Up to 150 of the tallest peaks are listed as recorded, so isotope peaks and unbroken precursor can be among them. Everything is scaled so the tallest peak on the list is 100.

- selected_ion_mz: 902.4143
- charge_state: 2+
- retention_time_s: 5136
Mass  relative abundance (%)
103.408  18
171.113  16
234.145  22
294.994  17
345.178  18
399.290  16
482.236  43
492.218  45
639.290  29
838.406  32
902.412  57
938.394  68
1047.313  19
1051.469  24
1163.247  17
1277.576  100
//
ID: GLGAGGNPEIGC[Carbamidomethyl]SAAEESK
Certainty: 0.90
Modified residues: carbamidomethylation on C12
Calculated monoisotopic mass: 1802.8105 Da
Error: +2.0 ppm
Matched intensity: 62%
Cleavages seen: 5 of 18
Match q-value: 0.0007
Observed mass: 1802.814 Da
Order not shown by the fragments: G1-L2, G3-N7, P8-E9, G11-E17, S18-K19
Assignments: 171.113 b2+, 234.145 y2+, 345.178 y3-H2O+, 639.290 y12++, 902.412 prec++, 938.394 y9+, 1051.469 y10+, 1277.576 y12+

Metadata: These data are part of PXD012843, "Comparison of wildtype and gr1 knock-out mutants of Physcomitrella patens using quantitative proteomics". The biological material was derived from Physcomitrium patens. Protease for the digest: trypsin. The instrument was Q Exactive, and the fragmentation method was HCD.